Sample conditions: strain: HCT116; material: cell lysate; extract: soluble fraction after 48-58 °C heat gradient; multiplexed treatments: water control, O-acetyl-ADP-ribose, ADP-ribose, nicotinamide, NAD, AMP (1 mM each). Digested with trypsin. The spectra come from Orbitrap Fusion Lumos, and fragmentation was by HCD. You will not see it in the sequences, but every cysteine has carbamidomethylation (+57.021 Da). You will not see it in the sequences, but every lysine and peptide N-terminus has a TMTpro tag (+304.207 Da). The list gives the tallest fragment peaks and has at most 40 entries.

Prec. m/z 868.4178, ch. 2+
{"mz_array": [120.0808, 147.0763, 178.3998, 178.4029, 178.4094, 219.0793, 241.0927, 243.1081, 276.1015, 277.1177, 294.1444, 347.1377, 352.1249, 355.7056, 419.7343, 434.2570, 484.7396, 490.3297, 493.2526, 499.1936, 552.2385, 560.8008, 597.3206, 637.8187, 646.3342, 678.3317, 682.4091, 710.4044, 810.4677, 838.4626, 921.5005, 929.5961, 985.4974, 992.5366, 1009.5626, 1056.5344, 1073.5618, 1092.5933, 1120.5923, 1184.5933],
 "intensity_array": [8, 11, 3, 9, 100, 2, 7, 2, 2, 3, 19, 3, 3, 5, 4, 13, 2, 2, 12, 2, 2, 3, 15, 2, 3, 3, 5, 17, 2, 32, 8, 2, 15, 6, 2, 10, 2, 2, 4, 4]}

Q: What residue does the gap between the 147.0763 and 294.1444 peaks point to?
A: The residue mass of phenylalanine (F) is 147.0684, which matches the gap of 147.0681.

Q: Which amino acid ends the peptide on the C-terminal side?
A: Residue: glutamine (Q).

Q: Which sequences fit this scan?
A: EYLQM(ox)AQNGSFQ
How sure: very strong, 99%
Other possibilities: none in contention

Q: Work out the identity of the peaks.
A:
ion	m/z
y1	147.0763
y2	294.1444
y5	552.2385
b1	434.2570
b2	597.3206
b3	710.4044
b4	838.4626
b5	985.4974
b6	1056.5344
b7	1184.5933
y2-NH3	277.1177
b5-CH4SO	921.5005
b6-CH4SO	992.5366
b7-CH4SO	1120.5923
a3	682.4091
a4	810.4677
M(ox)A internal	219.0793
QN internal	243.1081
QM(ox) internal	276.1015
QM(ox)A internal	347.1377
immonium F	120.0808

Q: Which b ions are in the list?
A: b1, b2, b3, b4, b5, b6 and b7.

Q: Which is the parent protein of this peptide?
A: Cysteine--tRNA ligase, cytoplasmic (CARS1, P49589), residues 737 to 748.